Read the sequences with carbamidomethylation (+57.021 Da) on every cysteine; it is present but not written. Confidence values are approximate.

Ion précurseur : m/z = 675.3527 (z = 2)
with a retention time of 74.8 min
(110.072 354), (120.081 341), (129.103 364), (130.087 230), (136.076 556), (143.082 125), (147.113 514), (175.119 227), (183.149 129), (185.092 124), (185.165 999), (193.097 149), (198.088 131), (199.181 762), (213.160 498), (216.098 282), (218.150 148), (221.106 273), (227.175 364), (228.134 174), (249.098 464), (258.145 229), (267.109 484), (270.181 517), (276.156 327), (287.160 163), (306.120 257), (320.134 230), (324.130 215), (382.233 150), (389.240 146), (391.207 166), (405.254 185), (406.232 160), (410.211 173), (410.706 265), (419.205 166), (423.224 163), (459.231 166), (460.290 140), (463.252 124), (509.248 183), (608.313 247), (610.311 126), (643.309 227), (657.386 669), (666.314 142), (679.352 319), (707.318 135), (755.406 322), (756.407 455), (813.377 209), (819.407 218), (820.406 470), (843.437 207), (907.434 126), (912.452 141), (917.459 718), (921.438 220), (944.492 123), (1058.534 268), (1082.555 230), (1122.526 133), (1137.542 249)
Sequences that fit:
1. VIGYPIDETQSK	0.98
Modifications: none | Formula: C60H96N14O21 | Precursor mass error: +2.5 ppm | Matched intensity: 33% | Bond coverage: 7 of 11 | Species: Caenorhabditis elegans | Order not fixed by the main ion series: V1-I2, D7-E8, T9-S11
Ion assignments: y1-H2O at 129.10, y1-NH3 at 130.09, immonium Y at 136.08, y1 at 147.11, a2 at 185.17, b2 at 213.16, b3 at 270.18, y7++ at 410.71, y8++ at 459.23, y4 at 463.25, y6 at 707.32, y7 at 820.41, y8 at 917.46, y10 at 1137.54

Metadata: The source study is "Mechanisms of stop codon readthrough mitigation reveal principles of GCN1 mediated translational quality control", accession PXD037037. Organisms in this study: Caenorhabditis elegans and Homo sapiens. The digest was prepared with trypsin. Measured on Q Exactive HF (HCD).